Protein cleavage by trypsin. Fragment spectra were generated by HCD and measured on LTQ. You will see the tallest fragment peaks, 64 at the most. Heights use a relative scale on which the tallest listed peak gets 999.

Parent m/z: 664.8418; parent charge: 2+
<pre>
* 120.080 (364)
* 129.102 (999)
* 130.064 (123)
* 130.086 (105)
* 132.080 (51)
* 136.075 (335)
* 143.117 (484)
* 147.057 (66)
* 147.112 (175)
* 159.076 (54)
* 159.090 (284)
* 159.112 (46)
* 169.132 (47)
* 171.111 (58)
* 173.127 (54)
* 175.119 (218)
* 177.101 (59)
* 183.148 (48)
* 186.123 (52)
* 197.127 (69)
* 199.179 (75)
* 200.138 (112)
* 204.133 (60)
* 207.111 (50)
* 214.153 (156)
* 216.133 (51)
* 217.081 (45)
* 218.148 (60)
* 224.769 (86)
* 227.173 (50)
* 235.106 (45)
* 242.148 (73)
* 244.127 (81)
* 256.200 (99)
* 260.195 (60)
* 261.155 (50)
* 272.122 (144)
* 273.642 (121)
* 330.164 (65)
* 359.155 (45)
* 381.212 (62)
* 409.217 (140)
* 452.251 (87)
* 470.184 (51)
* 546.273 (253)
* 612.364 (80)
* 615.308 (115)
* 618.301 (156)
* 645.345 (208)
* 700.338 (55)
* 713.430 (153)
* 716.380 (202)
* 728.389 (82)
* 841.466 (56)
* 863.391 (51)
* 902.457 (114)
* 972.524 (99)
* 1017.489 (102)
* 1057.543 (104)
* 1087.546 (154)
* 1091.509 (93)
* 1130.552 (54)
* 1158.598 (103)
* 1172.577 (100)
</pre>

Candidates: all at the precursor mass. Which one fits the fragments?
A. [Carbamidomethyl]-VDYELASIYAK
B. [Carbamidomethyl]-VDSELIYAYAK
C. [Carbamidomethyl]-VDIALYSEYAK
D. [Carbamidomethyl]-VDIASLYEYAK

Option: B; peptide: [Carbamidomethyl]-VDSELIYAYAK. b and y ions that find a matching peak: 6 for A, 11 for B, 6 for C and 6 for D.

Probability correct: 85%
What each peak is:
147.11	y1 +K
218.15	y2 +A
381.21	y3 +Y
452.25	y4 +A
615.31	y5 +Y
728.39	y6 +I
841.47	y7 +L
1057.54	y9 +SE
1172.58	y10 +D
272.12	b2 +[Carbamidomethyl]-VD
359.16	b3 +S
130.09	y1-NH3
200.14	y2-H2O
470.18	b4-H2O
129.10	a1
244.13	a2
330.16	int SEL
136.08	Imm-Y